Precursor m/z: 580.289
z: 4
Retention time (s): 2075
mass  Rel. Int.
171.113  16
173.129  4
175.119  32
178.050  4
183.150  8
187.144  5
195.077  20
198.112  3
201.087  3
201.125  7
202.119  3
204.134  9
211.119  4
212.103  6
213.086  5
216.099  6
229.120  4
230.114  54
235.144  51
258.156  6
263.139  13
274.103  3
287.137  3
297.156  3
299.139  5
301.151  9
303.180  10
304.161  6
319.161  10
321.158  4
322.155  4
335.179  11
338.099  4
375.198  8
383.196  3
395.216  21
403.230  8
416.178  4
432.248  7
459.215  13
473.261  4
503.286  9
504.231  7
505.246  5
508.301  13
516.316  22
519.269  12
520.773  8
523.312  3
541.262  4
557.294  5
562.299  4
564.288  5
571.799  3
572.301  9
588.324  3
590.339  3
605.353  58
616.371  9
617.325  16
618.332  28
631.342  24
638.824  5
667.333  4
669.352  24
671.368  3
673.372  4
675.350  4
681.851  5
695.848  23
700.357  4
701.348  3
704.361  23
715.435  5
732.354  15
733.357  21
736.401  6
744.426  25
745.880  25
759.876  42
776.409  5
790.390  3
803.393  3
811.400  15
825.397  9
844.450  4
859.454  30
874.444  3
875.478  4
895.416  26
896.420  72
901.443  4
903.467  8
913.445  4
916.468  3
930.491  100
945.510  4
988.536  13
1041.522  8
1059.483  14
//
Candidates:
1. ARYQVPERFEGGQMPLHM[Oxidation]R | 99%
Formula: C100H156N32O28S2
Calculated mass: 2317.1208 Da
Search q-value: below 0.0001
Species: Streptomyces peucetius
Peak assignments:
  175.119 y(1)
  322.155 y(2)
  459.215 y(3)
  230.114 y(3)(2+)
  572.301 y(4)
  669.352 y(5)
  335.179 y(5)(2+)
  519.269 b(4)
  618.332 b(5)
  638.824 b(10)(2+)
  667.333 b(11)(2+)
  695.848 b(12)(2+)
  759.876 b(13)(2+)
  825.397 b(14)(2+)
  258.156 y(2)-CH4SO
  395.216 y(3)-CH4SO
  198.112 y(3)-CH4SO(2+)
  508.301 y(4)-CH4SO
  605.353 y(5)-CH4SO
  303.180 y(5)-CH4SO(2+)
  211.119 b(2)-NH3
  590.339 a(5)
  564.288 precursor-CH4SO(4+)
Probably mixed in: VYYDLEAER [z=2] - b(2) 263.139, y(2) 304.161, y(3) 375.198, y(5) 617.325, y(6) 732.354, y(7) 895.416

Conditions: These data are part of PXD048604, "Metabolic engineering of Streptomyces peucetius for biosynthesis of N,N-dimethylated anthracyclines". The analysed material came from Streptomyces peucetius subsp. caesius. Peptides were produced with trypsin as the protease. Run on Q Exactive HF, fragmented with HCD.